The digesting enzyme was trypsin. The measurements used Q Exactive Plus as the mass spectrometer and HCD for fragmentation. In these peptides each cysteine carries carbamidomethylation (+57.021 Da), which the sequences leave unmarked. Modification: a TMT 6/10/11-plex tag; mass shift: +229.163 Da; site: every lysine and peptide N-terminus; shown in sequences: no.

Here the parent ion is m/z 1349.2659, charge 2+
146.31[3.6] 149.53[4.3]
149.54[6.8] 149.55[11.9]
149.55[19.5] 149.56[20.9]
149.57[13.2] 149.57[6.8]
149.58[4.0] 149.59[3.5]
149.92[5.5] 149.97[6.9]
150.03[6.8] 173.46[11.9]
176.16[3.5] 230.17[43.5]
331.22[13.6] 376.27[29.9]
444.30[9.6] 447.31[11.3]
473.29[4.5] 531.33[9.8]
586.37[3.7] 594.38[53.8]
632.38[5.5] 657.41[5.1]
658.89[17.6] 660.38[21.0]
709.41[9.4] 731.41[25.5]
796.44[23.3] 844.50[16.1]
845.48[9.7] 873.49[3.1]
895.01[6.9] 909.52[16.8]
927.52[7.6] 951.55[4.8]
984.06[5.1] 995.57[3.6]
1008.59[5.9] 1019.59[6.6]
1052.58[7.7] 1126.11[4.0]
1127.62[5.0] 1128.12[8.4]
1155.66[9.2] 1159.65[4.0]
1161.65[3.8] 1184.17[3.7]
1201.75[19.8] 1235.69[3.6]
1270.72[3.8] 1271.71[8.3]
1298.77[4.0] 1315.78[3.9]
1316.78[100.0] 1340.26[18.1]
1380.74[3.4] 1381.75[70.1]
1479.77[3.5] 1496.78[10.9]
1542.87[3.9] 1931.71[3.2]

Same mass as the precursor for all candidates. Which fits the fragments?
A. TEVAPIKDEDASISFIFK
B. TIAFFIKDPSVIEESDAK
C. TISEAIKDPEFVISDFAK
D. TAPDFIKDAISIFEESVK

C fits best.

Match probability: 0.99
Identified fragments: b8 (1316.78); y10 (1381.75); y3 (594.38); cleaved tag (230.17); y1 (376.27); b5 (731.41); y5 (796.44); b4 (660.38); b7 (1201.75); precursor-H2O²⁺ (1340.26); y6 (909.52); b6 (844.50); b1 (331.22); y2 (447.31); y11 (1496.78); b3 (531.33); b2 (444.30); y4 (709.41); y8 (1155.66); y16²⁺ M+1 (1128.12); b15²⁺ (1052.58); y12²⁺ (927.52); b12²⁺ (895.01); y14²⁺ (1019.59); y7 (1008.59); a4 (632.38); y13²⁺ (984.06); internal-AIKD (657.41); y16²⁺ (1127.62); b13²⁺ (951.55); internal-KD (473.29); b8-H2O (1298.77); b16²⁺ (1126.11); b10 (1542.87); internal-IKD (586.37); y17²⁺ (1184.17)